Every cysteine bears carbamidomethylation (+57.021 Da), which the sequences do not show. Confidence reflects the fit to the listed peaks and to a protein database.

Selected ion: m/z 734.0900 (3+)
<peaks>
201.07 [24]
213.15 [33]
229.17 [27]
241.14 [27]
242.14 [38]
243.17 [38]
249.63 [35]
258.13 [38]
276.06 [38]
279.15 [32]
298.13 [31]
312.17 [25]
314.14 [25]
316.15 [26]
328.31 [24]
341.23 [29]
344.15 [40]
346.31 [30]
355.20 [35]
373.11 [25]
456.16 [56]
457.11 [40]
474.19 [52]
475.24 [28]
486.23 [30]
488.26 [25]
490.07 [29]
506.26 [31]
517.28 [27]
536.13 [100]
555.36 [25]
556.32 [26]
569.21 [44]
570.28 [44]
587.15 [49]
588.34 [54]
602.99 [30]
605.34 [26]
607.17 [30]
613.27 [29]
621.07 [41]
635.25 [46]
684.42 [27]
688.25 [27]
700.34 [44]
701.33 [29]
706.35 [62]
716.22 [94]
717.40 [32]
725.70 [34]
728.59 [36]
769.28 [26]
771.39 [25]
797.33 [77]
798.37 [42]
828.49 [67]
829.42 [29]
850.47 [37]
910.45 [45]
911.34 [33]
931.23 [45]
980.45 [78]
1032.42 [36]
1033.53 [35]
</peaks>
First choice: KIVLDDLIEEGFGALIK[Butyryl]EK
Reliability: high, 90%
Theoretical neutral mass: 2199.2402 Da
Bonds covered: 14 of 18
Protein's organism: Bacillus subtilis
Neutral mass: 2199.248 Da
Annotated peaks:
- b2, 242.14
- y2, 276.06
- b3, 341.23
- y3, 474.19
- y8^2, 488.26
- y9^2, 517.28
- b5, 569.21
- y4, 587.15
- b11^2, 613.27
- b6, 684.42
- y5, 700.34
- y6, 771.39
- b7, 797.33
- b7 iso1, 798.37
- y7, 828.49
- y7 iso1, 829.42
- b8, 910.45
- b8 iso1, 911.34
- y17^2, 980.45
- y9, 1032.42

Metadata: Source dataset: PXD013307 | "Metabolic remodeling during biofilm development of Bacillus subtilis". Biological source: Bacillus subtilis subsp. subtilis NCIB 3610 = ATCC 6051 = DSM 10. Proteolysis: trypsin. These are HCD spectra. Low-resolution MS/MS; allow 0.5 m/z on fragment masses.